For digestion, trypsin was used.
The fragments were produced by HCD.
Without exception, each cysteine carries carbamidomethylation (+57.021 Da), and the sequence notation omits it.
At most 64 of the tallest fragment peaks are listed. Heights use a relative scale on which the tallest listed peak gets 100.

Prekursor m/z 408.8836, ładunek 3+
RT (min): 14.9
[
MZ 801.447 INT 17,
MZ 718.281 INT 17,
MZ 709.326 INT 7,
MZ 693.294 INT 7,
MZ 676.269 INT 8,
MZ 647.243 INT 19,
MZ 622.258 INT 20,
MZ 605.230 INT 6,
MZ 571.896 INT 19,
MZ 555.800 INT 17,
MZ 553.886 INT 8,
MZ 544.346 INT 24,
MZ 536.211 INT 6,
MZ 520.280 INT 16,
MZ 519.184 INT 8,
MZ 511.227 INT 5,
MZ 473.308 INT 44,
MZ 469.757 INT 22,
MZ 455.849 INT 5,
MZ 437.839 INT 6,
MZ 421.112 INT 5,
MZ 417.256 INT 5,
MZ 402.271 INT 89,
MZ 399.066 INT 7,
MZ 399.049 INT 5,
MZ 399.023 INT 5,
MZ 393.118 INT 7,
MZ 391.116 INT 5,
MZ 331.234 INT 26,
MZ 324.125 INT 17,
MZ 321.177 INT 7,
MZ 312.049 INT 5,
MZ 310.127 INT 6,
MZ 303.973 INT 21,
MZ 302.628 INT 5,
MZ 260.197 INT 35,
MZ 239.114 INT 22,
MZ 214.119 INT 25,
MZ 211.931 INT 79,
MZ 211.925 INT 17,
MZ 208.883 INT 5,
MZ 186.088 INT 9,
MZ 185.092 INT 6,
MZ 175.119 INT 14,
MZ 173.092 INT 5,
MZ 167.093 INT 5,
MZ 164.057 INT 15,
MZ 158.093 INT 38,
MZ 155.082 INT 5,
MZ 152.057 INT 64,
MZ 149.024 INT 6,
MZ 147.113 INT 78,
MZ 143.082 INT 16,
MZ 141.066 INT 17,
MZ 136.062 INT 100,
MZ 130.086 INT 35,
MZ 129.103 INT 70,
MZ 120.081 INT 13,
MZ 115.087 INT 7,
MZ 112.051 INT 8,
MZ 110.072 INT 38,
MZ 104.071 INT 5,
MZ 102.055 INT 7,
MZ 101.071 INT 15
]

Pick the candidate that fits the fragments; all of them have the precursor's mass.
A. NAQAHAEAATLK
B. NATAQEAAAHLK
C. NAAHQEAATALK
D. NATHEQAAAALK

D fits best. Matching b and y ions: 5 for A, 6 for B, 6 for C and 11 for D.

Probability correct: 99%
Fragment ions: imm Q (101.07), imm E (102.06), imm H (110.07), y1-18 (129.10), y1-17 (130.09), y1 (147.11), a2 (158.09), b2 (186.09), int. AAA (214.12), y2 (260.20), y3 (331.23), y4 (402.27), y9^2 (469.76), y5 (473.31), y10^2 (520.28), b5-17 (536.21), y6 (544.35), y11^2 (555.80), y8 (801.45)